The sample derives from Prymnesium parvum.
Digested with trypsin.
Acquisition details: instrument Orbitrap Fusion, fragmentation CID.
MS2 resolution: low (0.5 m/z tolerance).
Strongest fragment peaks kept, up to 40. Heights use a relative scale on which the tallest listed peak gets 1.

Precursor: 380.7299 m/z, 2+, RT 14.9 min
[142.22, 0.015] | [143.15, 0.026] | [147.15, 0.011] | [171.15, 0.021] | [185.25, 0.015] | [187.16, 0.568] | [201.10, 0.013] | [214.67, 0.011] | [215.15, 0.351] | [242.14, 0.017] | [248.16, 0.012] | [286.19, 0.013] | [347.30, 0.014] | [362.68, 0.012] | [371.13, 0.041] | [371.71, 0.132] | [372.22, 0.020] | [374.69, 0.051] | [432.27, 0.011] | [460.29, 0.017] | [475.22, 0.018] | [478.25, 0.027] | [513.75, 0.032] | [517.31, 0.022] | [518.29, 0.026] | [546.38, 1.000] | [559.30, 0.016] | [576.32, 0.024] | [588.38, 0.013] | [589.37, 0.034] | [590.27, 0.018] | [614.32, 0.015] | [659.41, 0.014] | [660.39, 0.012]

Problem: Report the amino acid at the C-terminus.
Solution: K, lysine.

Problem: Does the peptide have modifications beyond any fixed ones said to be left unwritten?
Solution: No modification to report.

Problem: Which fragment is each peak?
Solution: {"y_5": 546.38, "b_2 +TI": 215.15, "a_2": 187.16, "p-18^2+": 371.71}

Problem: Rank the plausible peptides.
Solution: TIAQVTK
Posterior probability: 0.99

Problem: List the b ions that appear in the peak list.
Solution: b2.

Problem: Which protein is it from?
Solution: Major facilitator superfamily (MFS) profile domain-containing protein (AB1Y20_015882, A0AB34K1R0), residues 465 to 471.

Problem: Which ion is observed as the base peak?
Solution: The ion observed at m/z 546.38 is y_5. It represents the last 5 residues (AQVTK), charge 1+.